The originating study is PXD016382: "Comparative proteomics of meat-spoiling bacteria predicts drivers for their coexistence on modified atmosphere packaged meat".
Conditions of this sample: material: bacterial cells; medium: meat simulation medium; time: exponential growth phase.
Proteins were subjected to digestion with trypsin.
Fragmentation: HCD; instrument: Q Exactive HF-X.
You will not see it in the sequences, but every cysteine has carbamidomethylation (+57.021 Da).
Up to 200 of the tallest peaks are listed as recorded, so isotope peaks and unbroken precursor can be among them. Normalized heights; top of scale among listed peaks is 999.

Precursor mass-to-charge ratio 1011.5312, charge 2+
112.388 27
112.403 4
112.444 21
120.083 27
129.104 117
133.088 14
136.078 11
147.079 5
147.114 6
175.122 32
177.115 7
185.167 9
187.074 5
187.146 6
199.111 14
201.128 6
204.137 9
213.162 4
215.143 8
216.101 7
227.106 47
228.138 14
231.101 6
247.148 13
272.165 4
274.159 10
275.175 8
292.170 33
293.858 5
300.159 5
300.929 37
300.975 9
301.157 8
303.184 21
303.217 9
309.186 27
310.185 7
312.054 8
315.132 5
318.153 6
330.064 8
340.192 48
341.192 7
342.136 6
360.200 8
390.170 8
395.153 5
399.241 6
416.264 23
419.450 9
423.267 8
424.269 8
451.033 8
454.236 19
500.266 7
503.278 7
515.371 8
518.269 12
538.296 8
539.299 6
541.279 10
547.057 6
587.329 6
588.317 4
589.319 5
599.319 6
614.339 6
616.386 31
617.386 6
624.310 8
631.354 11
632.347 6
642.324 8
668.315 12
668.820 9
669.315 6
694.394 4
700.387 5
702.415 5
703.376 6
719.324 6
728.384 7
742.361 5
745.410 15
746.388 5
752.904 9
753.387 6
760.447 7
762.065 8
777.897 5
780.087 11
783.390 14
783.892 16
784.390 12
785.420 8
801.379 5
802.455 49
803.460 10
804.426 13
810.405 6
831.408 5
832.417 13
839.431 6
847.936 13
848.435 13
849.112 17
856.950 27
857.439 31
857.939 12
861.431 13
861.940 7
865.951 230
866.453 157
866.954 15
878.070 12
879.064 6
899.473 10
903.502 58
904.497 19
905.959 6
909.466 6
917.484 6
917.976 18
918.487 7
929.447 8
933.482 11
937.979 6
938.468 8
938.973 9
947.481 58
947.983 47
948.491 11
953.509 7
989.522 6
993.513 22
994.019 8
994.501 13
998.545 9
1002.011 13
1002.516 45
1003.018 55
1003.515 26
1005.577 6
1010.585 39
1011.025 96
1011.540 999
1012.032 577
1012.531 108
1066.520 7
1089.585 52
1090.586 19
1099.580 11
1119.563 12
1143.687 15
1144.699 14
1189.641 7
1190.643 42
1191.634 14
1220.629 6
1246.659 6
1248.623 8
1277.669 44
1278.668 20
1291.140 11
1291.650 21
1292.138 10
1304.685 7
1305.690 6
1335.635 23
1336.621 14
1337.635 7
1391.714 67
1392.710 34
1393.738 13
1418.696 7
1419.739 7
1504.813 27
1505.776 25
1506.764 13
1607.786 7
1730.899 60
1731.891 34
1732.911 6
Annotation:
| m/z | ion |
|---|---|
| 136.078 | Imm-Y |
| 175.122 | y1 |
| 187.074 | int GE |
| 199.111 | int PE-CO |
| 201.128 | int SI |
| 227.106 | int PE |
| 228.138 | int LN |
| 274.159 | b2-H2O |
| 292.170 | b2 |
| 303.184 | y2 |
| 340.192 | int PEL |
| 341.192 | int PEL 13C |
| 390.170 | int YPE |
| 399.241 | y3-NH3 |
| 416.264 | y3 |
| 454.236 | int PELN |
| 518.269 | b4 |
| 616.386 | y5 |
| 617.386 | y5 13C |
| 631.354 | b5 |
| 752.904 | y13^2 |
| 785.420 | y7-NH3 |
| 802.455 | y7 |
| 803.460 | y7 13C |
| 856.950 | y15-H2O^2 |
| 857.439 | y15-NH3^2 |
| 857.939 | y15-NH3^2 13C |
| 865.951 | y15^2 |
| 866.453 | y15^2 13C |
| 866.954 | y15^2 13C2 |
| 903.502 | y8 |
| 904.497 | y8 13C |
| 933.482 | b8 |
| 947.481 | y16^2 |
| 947.983 | y16^2 13C |
| 948.491 | y16^2 13C2 |
| 1011.540 | precursor^2 |
| 1089.585 | y9 |
| 1090.586 | y9 13C |
| 1119.563 | b9 |
| 1190.643 | y10 |
| 1277.669 | y11 |
| 1278.668 | y11 13C |
| 1391.714 | y12 |
| 1392.710 | y12 13C |
| 1730.899 | y15 |
| 1731.891 | y15 13C |
ID: KYPELNSTWTGESIIQR (99%)
Monoisotopic mass: 2021.0218 Da
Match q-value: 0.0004
Neutral mass: 2021.048 Da
Residues whose order the peaks leave open: P3-E4, G11-E12, S13-I14